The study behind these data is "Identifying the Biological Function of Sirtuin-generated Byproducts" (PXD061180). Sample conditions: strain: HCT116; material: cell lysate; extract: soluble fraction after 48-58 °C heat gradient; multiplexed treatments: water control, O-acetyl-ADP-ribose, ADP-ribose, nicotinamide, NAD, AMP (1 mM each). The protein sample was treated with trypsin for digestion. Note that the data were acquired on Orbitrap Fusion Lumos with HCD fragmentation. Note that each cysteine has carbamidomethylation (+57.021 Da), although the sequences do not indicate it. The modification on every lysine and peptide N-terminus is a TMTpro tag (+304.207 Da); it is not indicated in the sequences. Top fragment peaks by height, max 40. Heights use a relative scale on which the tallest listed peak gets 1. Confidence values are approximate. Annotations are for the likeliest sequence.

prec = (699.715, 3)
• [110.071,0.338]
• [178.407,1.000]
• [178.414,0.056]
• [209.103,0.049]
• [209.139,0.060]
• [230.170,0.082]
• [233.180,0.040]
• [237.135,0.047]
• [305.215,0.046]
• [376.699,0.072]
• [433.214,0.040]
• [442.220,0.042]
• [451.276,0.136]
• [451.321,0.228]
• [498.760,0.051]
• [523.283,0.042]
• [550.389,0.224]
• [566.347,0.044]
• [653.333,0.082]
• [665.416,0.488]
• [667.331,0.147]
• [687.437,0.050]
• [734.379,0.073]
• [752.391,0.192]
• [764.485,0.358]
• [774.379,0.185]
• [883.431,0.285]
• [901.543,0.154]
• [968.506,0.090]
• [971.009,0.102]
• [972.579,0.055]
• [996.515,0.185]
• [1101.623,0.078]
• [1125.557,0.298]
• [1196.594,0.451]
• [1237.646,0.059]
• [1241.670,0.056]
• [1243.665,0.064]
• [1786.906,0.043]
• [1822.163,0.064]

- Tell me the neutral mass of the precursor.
  (m/z − 1.00728) × 3 = 2096.123 Da.

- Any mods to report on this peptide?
  Yes; dioxidation on W1.

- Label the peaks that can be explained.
  y1 451.32 | y2 550.39 | y3 665.42 | y4 764.49 | y5 901.54 | y5²⁺ 451.28 | y6 972.58 | y7 1101.62 | b1 523.28 | b3 752.39 | b4 883.43 | b5 996.52 | b6 1125.56 | b7 1196.59 | b8²⁺ 667.33 | b10²⁺ 774.38 | b3-H2O 734.38 | int. AH 209.10 | int. HV-CO 209.14 | int. HV 237.14 | imm. H 110.07 | cleaved tag 305.22

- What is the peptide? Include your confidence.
  W[Dioxidation]QTMIEAHVDVK
Chance of being right: 0.90

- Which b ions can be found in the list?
  b1, b3, b4, b5, b6, b7, b8 and b10.

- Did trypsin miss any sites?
  Zero.

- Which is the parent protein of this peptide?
  Small ribosomal subunit protein eS1 (RPS3A, P61247), residues 117 to 128.

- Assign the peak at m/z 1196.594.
  For m/z 1196.594, the assignment is b7: the first 7 residues (WQTMIEA), charge 1+.